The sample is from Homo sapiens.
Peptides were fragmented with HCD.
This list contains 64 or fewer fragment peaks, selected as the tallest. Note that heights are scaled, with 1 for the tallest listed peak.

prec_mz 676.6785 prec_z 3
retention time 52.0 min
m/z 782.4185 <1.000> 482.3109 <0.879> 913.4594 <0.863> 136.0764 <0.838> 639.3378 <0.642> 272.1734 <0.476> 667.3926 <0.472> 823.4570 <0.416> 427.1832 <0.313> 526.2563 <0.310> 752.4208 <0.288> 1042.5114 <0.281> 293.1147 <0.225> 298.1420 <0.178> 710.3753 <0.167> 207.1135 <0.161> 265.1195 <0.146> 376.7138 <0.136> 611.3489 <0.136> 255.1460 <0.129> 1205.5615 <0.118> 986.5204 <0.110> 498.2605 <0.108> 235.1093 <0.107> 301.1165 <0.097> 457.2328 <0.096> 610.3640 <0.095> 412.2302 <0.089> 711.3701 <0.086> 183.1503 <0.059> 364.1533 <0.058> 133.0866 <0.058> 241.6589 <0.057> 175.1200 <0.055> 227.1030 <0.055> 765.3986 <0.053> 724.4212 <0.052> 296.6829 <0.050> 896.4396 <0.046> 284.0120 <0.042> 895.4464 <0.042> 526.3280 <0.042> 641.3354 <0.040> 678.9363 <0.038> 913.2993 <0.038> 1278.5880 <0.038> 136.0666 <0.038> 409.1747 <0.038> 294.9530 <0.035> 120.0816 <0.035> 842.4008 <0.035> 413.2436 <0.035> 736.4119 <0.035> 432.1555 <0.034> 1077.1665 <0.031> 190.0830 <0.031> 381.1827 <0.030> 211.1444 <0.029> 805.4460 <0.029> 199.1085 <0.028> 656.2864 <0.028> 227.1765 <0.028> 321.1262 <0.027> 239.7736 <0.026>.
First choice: PEAEVLLAYEMN[Deamidated]GQPLPR
Confidence: 99%
Modified residues: deamidation on N12
Elemental formula: C90H142N22O29S
Theoretical neutral mass: 2027.0034 Da
Precursor mass error: +5.1 ppm
Intensity explained: 86%
Source protein: Sulfite oxidase, mitochondrial (SUOX, P51687)
Neutral mass: 2027.014 Da
Order not fixed by the main ion series: P1-E2, P15-L16
Peaks accounted for:
m/z 175.1200: y1
m/z 272.1734: y2
m/z 482.3109: y4
m/z 241.6589: y4^2
m/z 610.3640: y5
m/z 667.3926: y6
m/z 782.4185: y7
m/z 913.4594: y8
m/z 457.2328: y8^2
m/z 1042.5114: y9
m/z 1205.5615: y10
m/z 227.1030: b2
m/z 298.1420: b3
m/z 427.1832: b4
m/z 526.2563: b5
m/z 639.3378: b6
m/z 752.4208: b7
m/z 823.4570: b8
m/z 986.5204: b9
m/z 255.1460: y2-NH3
m/z 765.3986: y7-NH3
m/z 896.4396: y8-NH3
m/z 409.1747: b4-H2O
m/z 805.4460: b8-H2O
m/z 199.1085: a2
m/z 498.2605: a5
m/z 183.1503: int PL-CO
m/z 207.1135: int AY-CO
m/z 211.1444: int PL
m/z 227.1765: int LL
m/z 235.1093: int AY
m/z 265.1195: int YE-CO
m/z 293.1147: int YE
m/z 301.1165: int N[Deamidated]GQ
m/z 364.1533: int AYE
m/z 413.2436: int AEVL
m/z 432.1555: int MN[Deamidated]GQ
m/z 136.0764: imm(Y)